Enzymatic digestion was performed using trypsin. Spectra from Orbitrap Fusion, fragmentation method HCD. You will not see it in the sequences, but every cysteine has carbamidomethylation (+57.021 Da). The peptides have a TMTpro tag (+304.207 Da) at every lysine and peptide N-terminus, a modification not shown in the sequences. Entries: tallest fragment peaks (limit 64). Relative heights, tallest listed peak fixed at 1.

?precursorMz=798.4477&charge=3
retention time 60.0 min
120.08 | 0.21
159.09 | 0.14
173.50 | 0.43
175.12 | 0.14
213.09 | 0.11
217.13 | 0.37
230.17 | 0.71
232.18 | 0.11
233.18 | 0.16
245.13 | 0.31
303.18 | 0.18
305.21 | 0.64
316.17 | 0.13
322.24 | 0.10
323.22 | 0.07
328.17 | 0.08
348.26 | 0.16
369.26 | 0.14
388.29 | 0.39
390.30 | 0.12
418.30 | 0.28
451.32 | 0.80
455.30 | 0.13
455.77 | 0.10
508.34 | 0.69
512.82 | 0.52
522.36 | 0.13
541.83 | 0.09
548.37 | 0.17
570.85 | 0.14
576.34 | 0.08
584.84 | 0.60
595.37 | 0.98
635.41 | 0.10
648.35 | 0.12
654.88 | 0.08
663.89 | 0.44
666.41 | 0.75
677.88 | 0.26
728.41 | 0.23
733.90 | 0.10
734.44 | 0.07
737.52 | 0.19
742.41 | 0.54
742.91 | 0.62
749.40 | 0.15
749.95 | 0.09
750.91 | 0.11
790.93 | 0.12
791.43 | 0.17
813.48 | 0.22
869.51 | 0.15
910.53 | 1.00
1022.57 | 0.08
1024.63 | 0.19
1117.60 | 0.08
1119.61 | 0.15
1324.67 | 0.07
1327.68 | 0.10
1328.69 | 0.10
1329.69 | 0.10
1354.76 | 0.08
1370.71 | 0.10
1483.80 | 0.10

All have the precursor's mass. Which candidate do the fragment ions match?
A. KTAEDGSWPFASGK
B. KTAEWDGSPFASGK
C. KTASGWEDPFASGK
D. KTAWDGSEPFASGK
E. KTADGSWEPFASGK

Option E.

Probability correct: 0.99
Ion assignments: 910.53 is y6, 595.37 is y3, 451.32 is y1, 666.41 is y4, 508.34 is y2, 305.21 is cleaved tag, 742.91 is b8++ isotope, 584.84 is b6++, 742.41 is b8++, 512.82 is b4++, 217.13 is internal PF-CO, 245.13 is internal PF, 677.88 is b7++, 813.48 is y5, 120.08 is F immonium, 737.52 is b1, 1024.63 is b4, 791.43 is b9++ isotope, 159.09 is W immonium, 369.26 is b1++, 316.17 is internal PFA, 455.30 is b3++, 790.93 is b9++, 1483.80 is b8, 455.77 is y6++, 1354.76 is b7